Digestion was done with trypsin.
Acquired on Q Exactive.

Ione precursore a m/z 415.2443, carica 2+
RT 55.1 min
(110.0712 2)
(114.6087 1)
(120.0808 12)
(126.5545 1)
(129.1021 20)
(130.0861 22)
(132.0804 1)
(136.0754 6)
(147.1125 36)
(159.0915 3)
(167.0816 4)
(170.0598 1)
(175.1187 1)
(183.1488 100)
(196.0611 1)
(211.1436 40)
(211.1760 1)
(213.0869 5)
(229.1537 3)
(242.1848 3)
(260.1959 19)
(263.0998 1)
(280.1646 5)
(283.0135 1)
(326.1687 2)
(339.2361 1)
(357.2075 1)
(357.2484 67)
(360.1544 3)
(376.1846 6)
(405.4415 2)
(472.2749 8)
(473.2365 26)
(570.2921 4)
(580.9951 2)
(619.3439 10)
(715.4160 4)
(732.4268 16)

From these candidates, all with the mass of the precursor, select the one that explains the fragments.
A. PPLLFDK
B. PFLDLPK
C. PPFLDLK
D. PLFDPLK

It's D: PLFDPLK. b and y ion matches: 2 for A, 5 for B, 4 for C and 9 for D.

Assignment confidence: 99%
Labelled peaks: y(1) at 147.1125; y(2) at 260.1959; y(3) at 357.2484; y(4) at 472.2749; y(5) at 619.3439; y(6) at 732.4268; b(2) at 211.1436; b(4) at 473.2365; b(5) at 570.2921; y(1)-H2O at 129.1021; y(1)-NH3 at 130.0861; y(2)-H2O at 242.1848; y(3)-H2O at 339.2361; a(2) at 183.1488; DP internal at 213.0869; FD internal at 263.0998; DPL internal at 326.1687; FDP internal at 360.1544; LFD internal at 376.1846; imm. F at 120.0808